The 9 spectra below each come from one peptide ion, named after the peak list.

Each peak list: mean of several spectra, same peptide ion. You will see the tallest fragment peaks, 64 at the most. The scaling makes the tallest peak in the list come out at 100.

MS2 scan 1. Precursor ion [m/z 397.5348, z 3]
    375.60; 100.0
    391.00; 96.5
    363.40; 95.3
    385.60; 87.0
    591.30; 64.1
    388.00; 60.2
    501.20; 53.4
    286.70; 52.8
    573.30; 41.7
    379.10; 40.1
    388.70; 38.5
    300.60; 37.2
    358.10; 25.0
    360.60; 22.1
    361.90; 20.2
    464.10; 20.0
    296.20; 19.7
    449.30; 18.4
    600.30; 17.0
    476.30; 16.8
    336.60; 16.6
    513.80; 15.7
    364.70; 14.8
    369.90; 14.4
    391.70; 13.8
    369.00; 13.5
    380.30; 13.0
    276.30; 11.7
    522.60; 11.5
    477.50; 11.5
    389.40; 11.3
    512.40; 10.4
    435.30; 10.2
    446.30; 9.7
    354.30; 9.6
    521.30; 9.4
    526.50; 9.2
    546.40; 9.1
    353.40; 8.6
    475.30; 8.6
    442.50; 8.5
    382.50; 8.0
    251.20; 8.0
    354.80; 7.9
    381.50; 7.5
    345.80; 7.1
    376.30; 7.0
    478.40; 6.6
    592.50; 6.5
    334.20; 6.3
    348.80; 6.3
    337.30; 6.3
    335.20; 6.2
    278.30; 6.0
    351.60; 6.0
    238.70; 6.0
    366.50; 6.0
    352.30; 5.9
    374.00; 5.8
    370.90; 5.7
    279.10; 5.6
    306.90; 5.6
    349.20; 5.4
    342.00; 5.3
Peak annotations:
276.30 → y2 +EK
389.40 → y3 +L
476.30 → y4 +S
591.30 → y5 +D
296.20 → y5^2+
345.80 → y6^2+ +V
501.20 → b4
600.30 → b5 +V
300.60 → b5^2+
358.10 → b6^2+ or a3
391.70 → p-18^3+
Interpretation: KQEDVDSLEK
How sure: 98%
Alternatives: none close
Mods: none
Calculated monoisotopic mass: 1189.5826 Da
Cleavages seen: 5 of 9
Order not fixed by the main ion series: K1-D4, E9-K10

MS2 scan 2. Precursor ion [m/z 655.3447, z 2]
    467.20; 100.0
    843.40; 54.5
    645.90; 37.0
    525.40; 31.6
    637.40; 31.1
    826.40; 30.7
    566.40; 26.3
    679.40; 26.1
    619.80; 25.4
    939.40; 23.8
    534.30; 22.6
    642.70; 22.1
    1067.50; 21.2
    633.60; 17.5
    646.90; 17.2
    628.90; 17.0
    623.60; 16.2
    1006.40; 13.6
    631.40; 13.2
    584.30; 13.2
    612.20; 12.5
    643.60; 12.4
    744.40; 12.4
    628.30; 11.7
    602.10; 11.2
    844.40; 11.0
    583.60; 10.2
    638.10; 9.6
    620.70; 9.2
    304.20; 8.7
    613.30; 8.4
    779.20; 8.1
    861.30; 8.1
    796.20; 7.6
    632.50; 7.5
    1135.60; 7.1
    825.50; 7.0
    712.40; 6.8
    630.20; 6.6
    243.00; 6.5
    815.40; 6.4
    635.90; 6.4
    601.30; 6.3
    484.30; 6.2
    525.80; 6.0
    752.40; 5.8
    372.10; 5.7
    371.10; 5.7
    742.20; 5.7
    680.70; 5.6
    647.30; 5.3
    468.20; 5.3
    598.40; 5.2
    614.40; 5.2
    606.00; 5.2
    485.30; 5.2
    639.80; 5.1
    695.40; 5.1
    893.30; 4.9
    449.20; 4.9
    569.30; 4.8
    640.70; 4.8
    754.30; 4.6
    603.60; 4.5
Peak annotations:
304.20 → y2 +ER
467.20 → y3 +Y
566.40 → y4 +V
679.40 → y5 +L
826.40 → y6 +M(ox)
939.40 → y7 +L
1067.50 → y8 +Q
534.30 → y8^2+
243.00 → b2 +LE
371.10 → b3 +Q
484.30 → b4 +L
631.40 → b5 +M(ox)
744.40 → b6 +L
843.40 → b7 +V
1006.40 → b8 +Y
1135.60 → b9 +E
449.20 → y3-18
525.40 → y8-18^2+
825.50 → b7-18
645.90 → p-18^2+
468.20 → y3 isotope
844.40 → b7 isotope
Interpretation: LEQLM(ox)LVYER
How sure: 99%
Alternatives: none close
Mods: oxidation on M5
Calculated monoisotopic mass: 1308.6748 Da
Cleavages seen: 8 of 9
Order not fixed by the main ion series: L1-E2

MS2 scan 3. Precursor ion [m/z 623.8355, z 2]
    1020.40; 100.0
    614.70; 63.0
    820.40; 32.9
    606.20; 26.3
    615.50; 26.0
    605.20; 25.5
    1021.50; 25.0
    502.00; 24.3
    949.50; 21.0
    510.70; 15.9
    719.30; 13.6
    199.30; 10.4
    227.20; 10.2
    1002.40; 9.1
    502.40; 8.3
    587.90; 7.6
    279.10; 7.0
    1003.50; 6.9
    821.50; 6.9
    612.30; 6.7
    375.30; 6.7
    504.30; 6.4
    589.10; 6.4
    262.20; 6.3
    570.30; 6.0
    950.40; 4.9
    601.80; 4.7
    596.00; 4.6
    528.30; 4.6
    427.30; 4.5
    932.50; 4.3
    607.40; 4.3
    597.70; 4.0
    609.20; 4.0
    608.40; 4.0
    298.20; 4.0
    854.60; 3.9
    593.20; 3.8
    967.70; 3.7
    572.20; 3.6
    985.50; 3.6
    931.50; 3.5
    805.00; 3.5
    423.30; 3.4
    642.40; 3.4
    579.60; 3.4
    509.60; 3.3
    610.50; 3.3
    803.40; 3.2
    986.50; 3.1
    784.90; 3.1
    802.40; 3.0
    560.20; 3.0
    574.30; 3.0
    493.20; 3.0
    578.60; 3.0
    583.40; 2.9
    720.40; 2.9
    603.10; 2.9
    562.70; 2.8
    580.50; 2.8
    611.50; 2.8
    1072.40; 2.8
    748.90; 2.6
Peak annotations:
262.20 → y2 +SR
375.30 → y3 +L
504.30 → y4 +E
605.20 → y5 +T
719.30 → y6 +N
820.40 → y7 +T
949.50 → y8 +E
1020.40 → y9 +A
510.70 → y9^2+
227.20 → b2 +LI
298.20 → b3 +A
427.30 → b4 +E
528.30 → b5 +T
642.40 → b6 +N
985.50 → b9 +TEL
802.40 → y7-18
803.40 → y7-17
931.50 → y8-18
932.50 → y8-17
502.00 → y9-18^2+
199.30 → a2
614.70 → p-18^2+
720.40 → y6 isotope
821.50 → y7 isotope
950.40 → y8 isotope
1021.50 → y9 isotope
Interpretation: LIAETNTELSR
How sure: 99%
Alternatives: none close
Mods: none
Calculated monoisotopic mass: 1245.6565 Da
Cleavages seen: 8 of 10
Order not fixed by the main ion series: S10-R11

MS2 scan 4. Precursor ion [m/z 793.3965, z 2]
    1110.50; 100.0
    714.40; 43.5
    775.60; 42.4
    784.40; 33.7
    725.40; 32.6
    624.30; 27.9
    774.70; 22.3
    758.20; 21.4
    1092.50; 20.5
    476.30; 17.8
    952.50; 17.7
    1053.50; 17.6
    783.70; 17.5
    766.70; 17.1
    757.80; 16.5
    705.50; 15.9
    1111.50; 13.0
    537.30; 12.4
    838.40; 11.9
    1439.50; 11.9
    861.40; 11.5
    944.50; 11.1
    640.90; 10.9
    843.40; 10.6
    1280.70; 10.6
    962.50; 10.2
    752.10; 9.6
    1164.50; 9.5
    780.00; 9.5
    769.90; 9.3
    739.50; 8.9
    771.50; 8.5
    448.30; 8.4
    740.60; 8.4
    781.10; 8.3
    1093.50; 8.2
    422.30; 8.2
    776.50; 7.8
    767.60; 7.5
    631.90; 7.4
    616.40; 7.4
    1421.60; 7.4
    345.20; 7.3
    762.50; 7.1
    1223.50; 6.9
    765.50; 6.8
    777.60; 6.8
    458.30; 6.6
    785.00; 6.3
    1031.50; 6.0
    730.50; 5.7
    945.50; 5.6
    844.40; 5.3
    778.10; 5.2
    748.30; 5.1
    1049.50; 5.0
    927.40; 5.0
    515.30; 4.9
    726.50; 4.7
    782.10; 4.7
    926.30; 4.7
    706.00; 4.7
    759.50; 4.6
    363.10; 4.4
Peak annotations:
422.30 → y3 +FQK
537.30 → y4 +D
624.30 → y5 +S
725.40 → y6 +T
838.40 → y7 +L
952.50 → y8 +N
1053.50 → y9 +T
1110.50 → y10 +G
1223.50 → y11 +I
1280.70 → y12 +G
640.90 → y12^2+
714.40 → y13^2+ +F
363.10 → b4
476.30 → b5 +I
748.30 → b8 +GTN
861.40 → b9 +L
962.50 → b10 +T
1049.50 → b11 +S
1164.50 → b12 +D
1092.50 → y10-18
631.90 → y12-18^2+
705.50 → y13-18^2+
345.20 → b4-18
458.30 → b5-18
515.30 → b6-18
616.40 → b7-18
730.50 → b8-18
843.40 → b9-18
944.50 → b10-18
1031.50 → b11-18
1421.60 → b14-18
448.30 → a5
784.40 → p-18^2+
726.50 → y6 isotope
1111.50 → y10 isotope
Interpretation: SAFGIGTNLTSDFQK
How sure: 99%
Alternatives: none close
Mods: none
Calculated monoisotopic mass: 1584.7784 Da
Cleavages seen: 11 of 14
Order not fixed by the main ion series: S1-A2, F13-K15

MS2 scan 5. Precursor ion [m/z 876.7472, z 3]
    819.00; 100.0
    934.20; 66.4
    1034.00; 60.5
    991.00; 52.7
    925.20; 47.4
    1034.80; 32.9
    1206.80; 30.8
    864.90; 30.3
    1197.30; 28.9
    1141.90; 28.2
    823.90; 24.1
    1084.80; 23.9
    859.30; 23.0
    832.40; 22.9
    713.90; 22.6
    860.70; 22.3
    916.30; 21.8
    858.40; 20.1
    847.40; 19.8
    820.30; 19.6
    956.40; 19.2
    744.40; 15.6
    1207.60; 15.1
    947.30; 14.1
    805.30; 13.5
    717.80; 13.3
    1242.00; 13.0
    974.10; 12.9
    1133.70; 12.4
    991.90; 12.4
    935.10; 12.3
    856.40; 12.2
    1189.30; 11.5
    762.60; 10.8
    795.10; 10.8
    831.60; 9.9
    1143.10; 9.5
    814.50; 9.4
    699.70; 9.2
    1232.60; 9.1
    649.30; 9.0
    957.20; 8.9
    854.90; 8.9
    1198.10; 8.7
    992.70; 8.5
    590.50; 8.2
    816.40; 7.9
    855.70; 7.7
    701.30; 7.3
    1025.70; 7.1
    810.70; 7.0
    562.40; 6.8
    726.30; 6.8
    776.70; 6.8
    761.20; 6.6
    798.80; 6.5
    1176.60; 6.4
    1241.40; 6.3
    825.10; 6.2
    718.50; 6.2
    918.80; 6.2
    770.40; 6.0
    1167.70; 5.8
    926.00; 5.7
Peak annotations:
590.50 → y5
718.50 → y6 +Q
831.60 → y7 +I
713.90 → y12^2+
770.40 → y13^2+ +I
819.00 → y14^2+ +P
934.20 → y16^2+ +ET
991.00 → y17^2+ +L
1034.00 → y18^2+ +S
1084.80 → y19^2+ +T
1206.80 → y21^2+ +ED
649.30 → b6
956.40 → b17^2+
701.30 → y6-17
814.50 → y7-17
744.40 → b7-18
Interpretation: SEEDTSLETPIHENQSIQSDQIK
How sure: 99%
Alternatives: none close
Mods: none
Calculated monoisotopic mass: 2627.2198 Da
Cleavages seen: 11 of 22
Order not fixed by the main ion series: S1-E2, E3-D4, E8-T9, H12-S16, S19-K23

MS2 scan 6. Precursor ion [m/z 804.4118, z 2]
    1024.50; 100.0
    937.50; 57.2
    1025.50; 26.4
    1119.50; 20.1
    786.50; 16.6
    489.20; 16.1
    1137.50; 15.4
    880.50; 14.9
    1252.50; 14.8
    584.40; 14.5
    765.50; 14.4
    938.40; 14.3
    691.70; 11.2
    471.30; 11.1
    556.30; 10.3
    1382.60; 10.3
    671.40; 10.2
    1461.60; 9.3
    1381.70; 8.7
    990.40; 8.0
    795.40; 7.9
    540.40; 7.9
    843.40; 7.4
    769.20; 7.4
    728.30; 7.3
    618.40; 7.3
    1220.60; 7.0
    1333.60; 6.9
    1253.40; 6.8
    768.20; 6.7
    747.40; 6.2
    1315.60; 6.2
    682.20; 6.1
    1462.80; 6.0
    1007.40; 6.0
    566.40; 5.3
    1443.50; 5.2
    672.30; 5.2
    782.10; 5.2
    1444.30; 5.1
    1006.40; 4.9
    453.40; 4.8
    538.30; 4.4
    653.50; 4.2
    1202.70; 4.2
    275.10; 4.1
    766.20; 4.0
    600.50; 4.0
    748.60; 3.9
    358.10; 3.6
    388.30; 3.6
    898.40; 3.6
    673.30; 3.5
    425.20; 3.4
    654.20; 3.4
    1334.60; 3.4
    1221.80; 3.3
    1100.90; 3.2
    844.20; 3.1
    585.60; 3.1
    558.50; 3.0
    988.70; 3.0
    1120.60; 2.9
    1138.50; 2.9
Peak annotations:
275.10 → y2 +QK
388.30 → y3 +L
489.20 → y4 +T
618.40 → y5 +E
765.50 → y6 +F
880.50 → y7 +D
937.50 → y8 +G
1024.50 → y9 +S
1137.50 → y10 +I
1252.50 → y11 +D
1381.70 → y12 +E
691.70 → y12^2+
471.30 → b4
584.40 → b5 +I
671.40 → b6 +S
728.30 → b7 +G
843.40 → b8 +D
990.40 → b9 +F
1119.50 → b10 +E
1220.60 → b11 +T
1333.60 → b12 +L
1461.60 → b13 +Q
747.40 → y6-18
1006.40 → y9-18
1007.40 → y9-17
453.40 → b4-18
566.40 → b5-18
653.50 → b6-18
1202.70 → b11-18
1315.60 → b12-18
556.30 → a5
795.40 → p-18^2+
585.60 → b5 isotope
672.30 → b6 isotope
748.60 → y6-18 isotope
938.40 → y8 isotope
1025.50 → y9 isotope
1138.50 → y10 isotope
1253.40 → y11 isotope
1334.60 → b12 isotope
Interpretation: LLEDISGDFETLQK
How sure: 99%
Alternatives: none close
Mods: none
Calculated monoisotopic mass: 1606.8090 Da
Cleavages seen: 12 of 13
Order not fixed by the main ion series: none

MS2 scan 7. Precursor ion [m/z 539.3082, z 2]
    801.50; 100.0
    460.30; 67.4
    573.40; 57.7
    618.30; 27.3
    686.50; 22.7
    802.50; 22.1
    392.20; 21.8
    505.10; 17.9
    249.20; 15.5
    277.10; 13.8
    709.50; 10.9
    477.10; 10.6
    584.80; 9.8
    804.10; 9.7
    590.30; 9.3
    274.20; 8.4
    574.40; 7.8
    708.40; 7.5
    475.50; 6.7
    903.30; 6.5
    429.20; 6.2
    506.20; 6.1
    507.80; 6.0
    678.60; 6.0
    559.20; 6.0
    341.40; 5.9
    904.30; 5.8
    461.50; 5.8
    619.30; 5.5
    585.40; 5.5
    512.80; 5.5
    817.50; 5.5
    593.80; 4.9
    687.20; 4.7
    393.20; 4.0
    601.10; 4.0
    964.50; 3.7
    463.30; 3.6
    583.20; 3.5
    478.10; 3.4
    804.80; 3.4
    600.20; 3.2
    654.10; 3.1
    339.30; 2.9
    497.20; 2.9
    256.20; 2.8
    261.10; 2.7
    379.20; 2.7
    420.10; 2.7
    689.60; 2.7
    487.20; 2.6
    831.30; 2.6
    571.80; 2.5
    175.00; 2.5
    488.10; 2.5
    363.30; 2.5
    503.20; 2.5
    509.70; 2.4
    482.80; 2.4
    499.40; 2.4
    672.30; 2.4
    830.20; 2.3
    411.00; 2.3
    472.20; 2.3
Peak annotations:
175.00 → y1 +R
274.20 → y2 +V
460.30 → y3 +W
573.40 → y4 +L
686.50 → y5 +I
801.50 → y6 +D
964.50 → y7 +Y
277.10 → b2 +LY
392.20 → b3 +D
505.10 → b4 +I
618.30 → b5 +L
256.20 → y2-18
487.20 → b4-18
249.20 → a2
590.30 → a5
393.20 → b3 isotope
506.20 → b4 isotope
574.40 → y4 isotope
619.30 → b5 isotope
802.50 → y6 isotope
Interpretation: LYDILWVR
How sure: 99%
Alternatives: none close
Mods: none
Calculated monoisotopic mass: 1076.6019 Da
Cleavages seen: 7 of 7
Order not fixed by the main ion series: none

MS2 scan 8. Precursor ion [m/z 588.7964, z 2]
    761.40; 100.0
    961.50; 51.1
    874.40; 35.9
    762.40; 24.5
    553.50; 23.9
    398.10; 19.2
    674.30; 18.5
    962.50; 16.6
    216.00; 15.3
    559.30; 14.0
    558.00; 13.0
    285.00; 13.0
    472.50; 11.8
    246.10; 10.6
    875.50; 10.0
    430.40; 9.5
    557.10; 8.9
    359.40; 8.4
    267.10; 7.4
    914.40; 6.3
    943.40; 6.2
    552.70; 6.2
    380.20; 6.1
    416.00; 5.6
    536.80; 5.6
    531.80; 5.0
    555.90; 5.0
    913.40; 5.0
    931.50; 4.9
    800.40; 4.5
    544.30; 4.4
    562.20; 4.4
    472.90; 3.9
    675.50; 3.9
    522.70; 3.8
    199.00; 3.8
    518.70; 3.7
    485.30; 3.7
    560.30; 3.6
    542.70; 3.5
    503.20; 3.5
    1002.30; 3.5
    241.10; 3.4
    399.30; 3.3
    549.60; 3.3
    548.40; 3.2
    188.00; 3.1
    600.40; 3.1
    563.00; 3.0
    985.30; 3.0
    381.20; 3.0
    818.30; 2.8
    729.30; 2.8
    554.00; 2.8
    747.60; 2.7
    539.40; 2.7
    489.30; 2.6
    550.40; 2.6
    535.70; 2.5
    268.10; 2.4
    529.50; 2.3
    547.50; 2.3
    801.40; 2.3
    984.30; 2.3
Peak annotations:
246.10 → y2 +AR
359.40 → y3 +L
430.40 → y4 +A
559.30 → y5 +E
674.30 → y6 +D
761.40 → y7 +S
874.40 → y8 +I
961.50 → y9 +S
216.00 → b2 +NT
503.20 → b5 +SIS
818.30 → b8 +DEA
931.50 → b9 +L
943.40 → y9-18
199.00 → b2-17
285.00 → b3-18
398.10 → b4-18
485.30 → b5-18
729.30 → b7-18
800.40 → b8-18
913.40 → b9-18
914.40 → b9-17
188.00 → a2
560.30 → y5 isotope
762.40 → y7 isotope
875.50 → y8 isotope
962.50 → y9 isotope
Interpretation: NTSISDEALAR
How sure: 99%
Alternatives: none close
Mods: none
Calculated monoisotopic mass: 1175.5782 Da
Cleavages seen: 8 of 10
Order not fixed by the main ion series: N1-T2, A10-R11

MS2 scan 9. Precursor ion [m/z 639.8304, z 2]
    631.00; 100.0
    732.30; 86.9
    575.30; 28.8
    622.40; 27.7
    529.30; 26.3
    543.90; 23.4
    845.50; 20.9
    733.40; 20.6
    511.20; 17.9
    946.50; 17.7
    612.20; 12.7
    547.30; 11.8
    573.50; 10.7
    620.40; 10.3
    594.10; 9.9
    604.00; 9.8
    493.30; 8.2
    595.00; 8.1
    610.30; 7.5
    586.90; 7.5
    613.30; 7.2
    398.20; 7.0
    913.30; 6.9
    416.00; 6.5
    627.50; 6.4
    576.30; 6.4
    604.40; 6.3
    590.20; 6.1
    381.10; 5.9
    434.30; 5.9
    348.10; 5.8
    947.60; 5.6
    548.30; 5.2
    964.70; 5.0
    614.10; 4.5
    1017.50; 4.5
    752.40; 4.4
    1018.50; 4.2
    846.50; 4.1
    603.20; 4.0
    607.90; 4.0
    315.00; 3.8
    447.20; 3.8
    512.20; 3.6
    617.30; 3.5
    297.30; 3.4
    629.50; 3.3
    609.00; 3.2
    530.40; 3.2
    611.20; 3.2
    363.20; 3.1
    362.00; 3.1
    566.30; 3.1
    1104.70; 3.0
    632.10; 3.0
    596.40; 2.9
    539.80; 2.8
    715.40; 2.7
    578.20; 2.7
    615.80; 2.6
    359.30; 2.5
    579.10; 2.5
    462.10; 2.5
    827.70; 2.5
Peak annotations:
348.10 → y3 +SNK
447.20 → y4 +V
732.30 → y7 +TPS
845.50 → y8 +I
946.50 → y9 +T
1017.50 → y10 +A
434.30 → b5
547.30 → b6 +I
1018.50 → b11
715.40 → y7-17
543.90 → y11-18^2+
529.30 → b6-18
631.00 → p-18^2+
530.40 → b6-18 isotope
548.30 → b6 isotope
733.40 → y7 isotope
846.50 → y8 isotope
947.60 → y9 isotope
Interpretation: SSSATITPSVSNK
How sure: 99%
Alternatives: none close
Mods: none
Calculated monoisotopic mass: 1277.6463 Da
Cleavages seen: 7 of 12
Order not fixed by the main ion series: T7-S9, N12-K13

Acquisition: The biological source of the sample is Schizosaccharomyces pombe. MS2 fragmentation method: CID. Fragment m/z values are accurate only to about 0.5.